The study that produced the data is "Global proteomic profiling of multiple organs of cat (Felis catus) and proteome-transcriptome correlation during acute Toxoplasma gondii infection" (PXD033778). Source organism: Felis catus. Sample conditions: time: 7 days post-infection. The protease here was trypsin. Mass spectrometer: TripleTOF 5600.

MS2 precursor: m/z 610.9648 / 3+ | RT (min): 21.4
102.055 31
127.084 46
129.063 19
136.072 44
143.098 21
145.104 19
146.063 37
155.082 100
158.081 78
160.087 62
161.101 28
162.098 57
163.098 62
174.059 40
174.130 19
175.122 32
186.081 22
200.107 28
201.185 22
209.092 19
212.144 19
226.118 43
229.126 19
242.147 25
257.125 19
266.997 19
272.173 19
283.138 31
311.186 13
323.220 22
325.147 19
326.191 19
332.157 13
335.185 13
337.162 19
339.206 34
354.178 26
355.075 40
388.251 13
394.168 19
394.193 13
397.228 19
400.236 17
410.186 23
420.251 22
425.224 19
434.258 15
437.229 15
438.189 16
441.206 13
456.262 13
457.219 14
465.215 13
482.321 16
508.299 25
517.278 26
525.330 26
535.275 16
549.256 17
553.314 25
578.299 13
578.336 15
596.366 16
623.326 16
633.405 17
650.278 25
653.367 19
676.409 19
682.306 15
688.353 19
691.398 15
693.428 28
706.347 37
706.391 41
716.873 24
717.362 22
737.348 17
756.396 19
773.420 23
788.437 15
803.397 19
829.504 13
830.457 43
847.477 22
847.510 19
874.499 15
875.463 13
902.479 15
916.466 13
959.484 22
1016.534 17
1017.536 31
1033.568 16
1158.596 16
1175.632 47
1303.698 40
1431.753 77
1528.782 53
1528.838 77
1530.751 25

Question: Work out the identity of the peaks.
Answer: imm E = 102.055; a1 = 146.063; b1 = 174.059; y1 = 175.122; internal PGA = 226.118; internal GAGA = 257.125; y2 = 272.173; internal PGAGA = 354.178; y4-NH3 = 508.299; y10^2+ = 517.278; y4 = 525.330; y5 = 596.366; y6 = 693.428; y17-NH3^2+ = 756.396; y8-NH3 = 830.457; y8 = 847.477; y10-NH3 = 1016.534; y10 = 1033.568; y12-NH3 = 1158.596; y12 = 1175.632; y14 = 1303.698; y16 = 1431.753; y17 = 1528.782

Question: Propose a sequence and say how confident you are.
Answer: (ac)-MEPGAGAAAGEGPPAPRPR
Probability: 99%

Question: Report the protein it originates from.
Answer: ubiquitinyl hydrolase 1 (USP43, A0ABI7XI16), residues 1 to 19.

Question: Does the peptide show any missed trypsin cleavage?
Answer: None present.